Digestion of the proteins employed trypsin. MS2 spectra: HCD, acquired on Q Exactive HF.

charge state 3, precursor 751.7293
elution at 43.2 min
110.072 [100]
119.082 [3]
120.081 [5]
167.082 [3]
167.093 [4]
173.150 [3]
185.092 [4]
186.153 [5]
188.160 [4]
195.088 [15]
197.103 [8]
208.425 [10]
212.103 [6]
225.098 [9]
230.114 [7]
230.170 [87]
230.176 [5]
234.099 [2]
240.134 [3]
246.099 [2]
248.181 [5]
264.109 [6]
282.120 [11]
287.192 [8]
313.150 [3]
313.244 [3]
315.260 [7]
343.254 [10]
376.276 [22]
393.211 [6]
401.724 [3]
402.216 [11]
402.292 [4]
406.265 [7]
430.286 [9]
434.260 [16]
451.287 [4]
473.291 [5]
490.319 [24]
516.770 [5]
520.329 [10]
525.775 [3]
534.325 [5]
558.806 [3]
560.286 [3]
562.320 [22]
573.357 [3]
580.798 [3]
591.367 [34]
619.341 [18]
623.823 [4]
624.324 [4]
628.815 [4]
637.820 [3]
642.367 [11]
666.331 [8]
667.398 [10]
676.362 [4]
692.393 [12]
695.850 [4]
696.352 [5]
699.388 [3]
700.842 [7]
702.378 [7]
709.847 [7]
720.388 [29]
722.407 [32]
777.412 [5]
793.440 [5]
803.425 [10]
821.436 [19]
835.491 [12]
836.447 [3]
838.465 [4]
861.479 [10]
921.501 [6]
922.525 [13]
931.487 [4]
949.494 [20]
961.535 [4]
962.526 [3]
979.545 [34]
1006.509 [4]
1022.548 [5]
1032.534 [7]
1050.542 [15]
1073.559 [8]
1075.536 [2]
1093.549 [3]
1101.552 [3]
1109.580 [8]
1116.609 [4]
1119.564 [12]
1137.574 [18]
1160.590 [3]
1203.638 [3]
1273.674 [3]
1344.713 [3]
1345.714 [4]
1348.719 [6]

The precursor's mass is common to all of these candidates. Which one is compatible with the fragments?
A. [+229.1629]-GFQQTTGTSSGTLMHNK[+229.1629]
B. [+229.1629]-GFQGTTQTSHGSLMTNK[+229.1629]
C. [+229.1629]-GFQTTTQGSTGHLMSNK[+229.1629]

B: [+229.1629]-GFQGTTQTSHGSLMTNK[+229.1629].

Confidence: 0.99
What each peak is:
  110.07 imm. H
  120.08 imm. F
  167.09 int HG-CO
  195.09 int HG
  197.10 int SH-CO
  212.10 int TQ-H2O
  225.10 int SH
  230.11 int TQ
  230.17 whole tag
  264.11 int SHG-H2O
  282.12 int SHG
  287.19 b1
  376.28 y1
  406.27 a2
  434.26 b2
  473.29 y2-NH3
  490.32 y2
  534.33 a3
  558.81 y8++
  562.32 b3
  573.36 y3-H2O
  591.37 y3
  619.34 b4
  628.82 b10-H2O++
  637.82 b10++
  666.33 b11++
  692.39 a5
  700.84 b12-H2O++
  702.38 b5-H2O
  709.85 b12++
  720.39 b5
  722.41 y4
  793.44 a6
  803.43 b6-H2O
  821.44 b6
  835.49 y5
  921.50 a7
  922.53 y6
  931.49 b7-H2O
  949.49 b7
  961.54 y7-H2O
  962.53 y7-NH3
  979.55 y7
  1022.55 a8
  1032.53 b8-H2O
  1050.54 b8
  1109.58 a9
  1116.61 y8
  1119.56 b9-H2O
  1137.57 b9
  1203.64 y9